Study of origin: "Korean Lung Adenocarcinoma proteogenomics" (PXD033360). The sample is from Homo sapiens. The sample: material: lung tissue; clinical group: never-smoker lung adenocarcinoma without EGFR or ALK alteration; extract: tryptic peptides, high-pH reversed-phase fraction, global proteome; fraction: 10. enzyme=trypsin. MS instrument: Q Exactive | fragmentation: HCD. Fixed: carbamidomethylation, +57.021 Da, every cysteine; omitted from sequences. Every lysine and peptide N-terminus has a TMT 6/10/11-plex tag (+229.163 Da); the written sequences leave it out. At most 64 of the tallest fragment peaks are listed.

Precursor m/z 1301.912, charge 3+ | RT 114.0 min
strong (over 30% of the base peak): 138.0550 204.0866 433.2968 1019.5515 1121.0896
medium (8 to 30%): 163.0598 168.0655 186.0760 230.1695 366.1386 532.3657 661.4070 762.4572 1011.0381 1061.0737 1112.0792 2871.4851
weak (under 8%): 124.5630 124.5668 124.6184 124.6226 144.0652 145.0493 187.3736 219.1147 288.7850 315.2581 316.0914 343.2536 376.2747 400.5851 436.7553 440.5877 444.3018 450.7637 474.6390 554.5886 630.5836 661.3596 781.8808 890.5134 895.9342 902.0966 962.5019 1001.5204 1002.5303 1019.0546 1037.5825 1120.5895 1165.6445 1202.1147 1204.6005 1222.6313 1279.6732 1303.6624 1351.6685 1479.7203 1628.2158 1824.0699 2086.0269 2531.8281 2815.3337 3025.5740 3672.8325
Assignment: LTN(HexNAc2Hex9)NSNQFQTEVGK at M+1 [fairly confident]
Mods: an N-glycan of composition HexNAc2Hex9 on N3
Formula: C152[13C]8H262N24[15N]2O84
Theoretical neutral mass: 3901.7238 Da
Explained intensity: 75%
Bonds covered: 11 of 13
Protein: Integrin beta-2 (ITGB2, P05107)
Position in protein: 210-223
Taxon: Homo sapiens
Observed mass: 3902.714 Da (M+1 peak)
Peak identities:
- y1, 376.2747
- y2, 433.2968
- y3, 532.3657
- y4, 661.4070
- y5, 762.4572
- y6, 890.5134
- y7, 1037.5825
- y8, 1165.6445
- y9, 1279.6732
- b1, 343.2536
- b2, 444.3018
- b7, 1001.5204
- y6-H2O^2, 436.7553
- a1, 315.2581
- ox HexNAc fragment, 138.0550
- ox HexNAc fragment, 144.0652
- ox HexNAc-2H2O, 168.0655
- ox HexNAc-H2O, 186.0760
- ox HexNAc, 204.0866
- ox HexHexNAc, 366.1386
- Y0^2, 1019.5515
- Y1^2, 1121.0896
- Y2^2, 1222.6313
- Y3^2, 1303.6624
- cleaved tag, 230.1695
- b7 M+1, 1002.5303